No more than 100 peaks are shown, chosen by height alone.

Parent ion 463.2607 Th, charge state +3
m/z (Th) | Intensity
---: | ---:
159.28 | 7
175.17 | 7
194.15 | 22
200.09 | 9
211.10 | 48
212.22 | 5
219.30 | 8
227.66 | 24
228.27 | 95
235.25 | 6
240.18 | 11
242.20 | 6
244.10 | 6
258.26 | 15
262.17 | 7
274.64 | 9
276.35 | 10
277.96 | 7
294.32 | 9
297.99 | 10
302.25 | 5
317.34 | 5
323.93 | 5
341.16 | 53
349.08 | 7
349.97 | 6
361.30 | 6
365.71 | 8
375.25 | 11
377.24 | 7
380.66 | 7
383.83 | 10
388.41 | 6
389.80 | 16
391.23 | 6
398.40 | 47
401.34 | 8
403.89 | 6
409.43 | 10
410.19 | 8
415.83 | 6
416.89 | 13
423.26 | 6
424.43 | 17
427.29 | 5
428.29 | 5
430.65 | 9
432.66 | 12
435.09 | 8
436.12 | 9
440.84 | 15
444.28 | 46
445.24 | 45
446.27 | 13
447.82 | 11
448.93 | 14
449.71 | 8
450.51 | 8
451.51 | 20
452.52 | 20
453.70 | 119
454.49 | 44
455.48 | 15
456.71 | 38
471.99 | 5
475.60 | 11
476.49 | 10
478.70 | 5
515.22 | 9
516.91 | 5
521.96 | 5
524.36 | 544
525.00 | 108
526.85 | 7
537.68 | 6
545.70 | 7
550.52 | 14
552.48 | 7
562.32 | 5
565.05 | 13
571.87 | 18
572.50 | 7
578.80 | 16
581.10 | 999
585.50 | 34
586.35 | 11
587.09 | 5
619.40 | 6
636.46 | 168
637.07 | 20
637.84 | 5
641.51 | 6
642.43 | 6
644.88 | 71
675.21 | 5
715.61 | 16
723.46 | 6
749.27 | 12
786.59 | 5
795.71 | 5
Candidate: VQIPGYQDALRK (prob. 90%)
Precursor error: -1.2 ppm; Precursor neutral mass: 1386.760 Da; Residues whose order the peaks leave open: P4-K12
Fragment matches:
211.10	b2-NH3
228.27	b2
341.16	b3
524.36	y9++
581.10	y10++
644.88	y11++

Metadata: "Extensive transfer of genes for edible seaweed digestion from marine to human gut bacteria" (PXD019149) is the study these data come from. The sample originates from Bacteroides thetaiotaomicron. The peptides come from proteins digested with trypsin. Fragmentation: CID; instrument: LTQ Orbitrap Classic. Low-resolution MS/MS; allow 0.5 m/z on fragment masses.